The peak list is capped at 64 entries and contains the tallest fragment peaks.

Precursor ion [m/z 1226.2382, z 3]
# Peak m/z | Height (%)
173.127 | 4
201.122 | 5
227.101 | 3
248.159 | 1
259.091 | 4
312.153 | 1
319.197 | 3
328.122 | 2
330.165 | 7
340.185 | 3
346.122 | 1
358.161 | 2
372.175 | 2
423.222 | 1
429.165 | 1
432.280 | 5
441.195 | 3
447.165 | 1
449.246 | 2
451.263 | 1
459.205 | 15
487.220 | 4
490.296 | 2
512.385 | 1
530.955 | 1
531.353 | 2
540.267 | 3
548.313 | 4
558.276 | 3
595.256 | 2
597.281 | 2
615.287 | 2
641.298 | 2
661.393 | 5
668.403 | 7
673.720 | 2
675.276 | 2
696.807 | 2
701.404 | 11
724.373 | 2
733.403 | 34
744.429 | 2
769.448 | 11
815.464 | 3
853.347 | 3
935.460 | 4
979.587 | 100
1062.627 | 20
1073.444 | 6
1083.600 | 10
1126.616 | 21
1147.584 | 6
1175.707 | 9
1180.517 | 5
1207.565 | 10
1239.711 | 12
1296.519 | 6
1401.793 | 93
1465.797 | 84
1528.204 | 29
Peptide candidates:
- SLEEVGAGDQGHM[Oxidation]FGYATDETPELM[Oxidation]PLTHVLATK 90%
Elemental formula: C159H246N40O56S2; Monoisotopic mass: 3675.7073 Da; Precursor error: -3.9 ppm; Explained intensity: 83%; Bond coverage: 16 of 33; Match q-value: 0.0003
Fragment matches:
a2: 173.127
b2: 201.122
int(PE): 227.101
y2: 248.159
int(EE): 259.091
b3-H2O: 312.153
y3: 319.197
b3: 330.165
int(PEL): 340.185
int(TDE): 346.122
int(EEV): 358.161
int(LEE): 372.175
y4: 432.280
b4-H2O: 441.195
int(PLTH): 449.246
int(LTHV): 451.263
b4: 459.205
int(PELM[Oxidation]): 487.220
y9++: 490.296
y5: 531.353
b5-H2O: 540.267
int(PLTHV): 548.313
b5: 558.276
b6-H2O: 597.281
b6: 615.287
y6: 668.403
y13-CH4SO++: 701.404
y13++: 733.403
y7: 769.448
y9: 979.587
y10-CH4SO: 1062.627
y10: 1126.616
y11-CH4SO: 1175.707
b12: 1180.517
y11: 1239.711
y13-CH4SO: 1401.793
y13: 1465.797

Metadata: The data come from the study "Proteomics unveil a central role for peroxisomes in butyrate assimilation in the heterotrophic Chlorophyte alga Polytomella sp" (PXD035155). Sampled organism(s): Polytomella sp. SAG 198.80. Experimental condition: strain: SAG 198.80; material: cells; medium: HAP medium with acetate (1 gC/L); time: exponential growth phase. Digestion was done with trypsin. The mass spectrometer used for acquisition was Q Exactive HF.